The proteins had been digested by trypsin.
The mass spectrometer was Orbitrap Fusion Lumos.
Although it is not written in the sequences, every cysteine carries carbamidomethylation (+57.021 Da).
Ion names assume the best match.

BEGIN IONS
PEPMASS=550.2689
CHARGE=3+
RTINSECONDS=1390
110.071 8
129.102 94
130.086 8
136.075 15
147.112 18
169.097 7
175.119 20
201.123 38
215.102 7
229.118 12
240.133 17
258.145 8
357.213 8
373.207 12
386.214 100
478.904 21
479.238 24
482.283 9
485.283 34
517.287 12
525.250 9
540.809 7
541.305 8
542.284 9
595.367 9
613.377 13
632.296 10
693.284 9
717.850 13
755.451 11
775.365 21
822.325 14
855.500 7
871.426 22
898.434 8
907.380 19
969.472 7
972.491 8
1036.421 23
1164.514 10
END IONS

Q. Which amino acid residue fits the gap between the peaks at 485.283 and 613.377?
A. The gap amounts to 128.094; the matching residue is lysine (K) at residue mass 128.095.

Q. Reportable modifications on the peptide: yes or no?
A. None.

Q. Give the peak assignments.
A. 175.119 = y1, 386.214 = y3, 485.283 = y4, 613.377 = y5, 717.850 = y11^2, 478.904 = y11^3, 775.365 = y12^2, 215.102 = b2, 907.380 = b7, 1036.421 = b8, 1164.514 = b9, 632.296 = b10^2, 240.133 = internal-EK-H2O, 258.145 = internal-EK, 357.213 = internal-EKV, 136.075 = Y immonium, 479.238 = y11^3 isotope

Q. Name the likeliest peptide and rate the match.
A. VDYRDEEEKVPNR - 99%